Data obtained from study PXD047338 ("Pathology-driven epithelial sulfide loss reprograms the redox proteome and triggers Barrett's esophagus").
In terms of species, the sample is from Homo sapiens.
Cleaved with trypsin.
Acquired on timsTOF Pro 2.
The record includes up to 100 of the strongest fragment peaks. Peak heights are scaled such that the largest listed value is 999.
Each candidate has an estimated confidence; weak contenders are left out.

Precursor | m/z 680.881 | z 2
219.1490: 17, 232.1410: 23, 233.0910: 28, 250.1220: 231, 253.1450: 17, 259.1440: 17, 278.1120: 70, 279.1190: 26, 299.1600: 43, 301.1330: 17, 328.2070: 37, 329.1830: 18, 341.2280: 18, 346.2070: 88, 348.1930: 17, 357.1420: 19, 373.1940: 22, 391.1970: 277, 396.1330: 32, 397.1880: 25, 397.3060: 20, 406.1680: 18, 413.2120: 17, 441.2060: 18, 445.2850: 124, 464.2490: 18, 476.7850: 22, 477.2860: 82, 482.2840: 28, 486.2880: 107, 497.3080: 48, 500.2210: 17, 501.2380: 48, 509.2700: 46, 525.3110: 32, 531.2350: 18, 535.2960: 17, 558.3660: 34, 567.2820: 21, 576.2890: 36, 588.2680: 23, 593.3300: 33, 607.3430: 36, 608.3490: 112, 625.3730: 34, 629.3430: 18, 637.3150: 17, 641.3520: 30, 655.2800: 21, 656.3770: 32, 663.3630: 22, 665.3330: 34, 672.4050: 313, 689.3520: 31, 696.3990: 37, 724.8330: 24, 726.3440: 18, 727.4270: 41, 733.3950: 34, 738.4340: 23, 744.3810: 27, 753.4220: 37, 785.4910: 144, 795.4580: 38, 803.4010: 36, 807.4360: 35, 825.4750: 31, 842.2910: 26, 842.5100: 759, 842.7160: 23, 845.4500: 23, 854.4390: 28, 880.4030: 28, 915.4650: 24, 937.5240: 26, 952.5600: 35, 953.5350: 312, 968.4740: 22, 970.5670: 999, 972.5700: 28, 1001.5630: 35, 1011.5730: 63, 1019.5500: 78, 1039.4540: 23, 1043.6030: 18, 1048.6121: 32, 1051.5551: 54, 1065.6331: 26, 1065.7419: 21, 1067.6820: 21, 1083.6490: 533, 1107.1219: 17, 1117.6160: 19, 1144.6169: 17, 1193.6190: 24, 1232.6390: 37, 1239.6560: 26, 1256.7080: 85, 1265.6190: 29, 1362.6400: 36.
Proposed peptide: NYIQGINLVQAK
Confidence: almost certain
Other possibilities: none in contention
Chemical formula: C61H101N17O18 | Calculated monoisotopic mass: 1359.7510 Da | Matched intensity: 62% | Cleavages seen: 8 of 11 | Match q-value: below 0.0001 | Protein match: Large ribosomal subunit protein bL12m (MRPL12, P52815) | Residues: 151-162 | Taxon: Homo sapiens
Fragment annotation: 250.1220 = a2; 278.1120 = b2; 329.1830 = y3-NH3; 346.2070 = y3; 373.1940 = b3-H2O; 391.1970 = b3; 413.2120 = int. QGIN; 445.2850 = y4; 501.2380 = b4-H2O; 558.3660 = y5; 576.2890 = b5; 672.4050 = y6; 689.3520 = b6; 785.4910 = y7; 803.4010 = b7; 825.4750 = y8-NH3; 842.5100 = y8; 953.5350 = y9-NH3; 970.5670 = y9; 1083.6490 = y10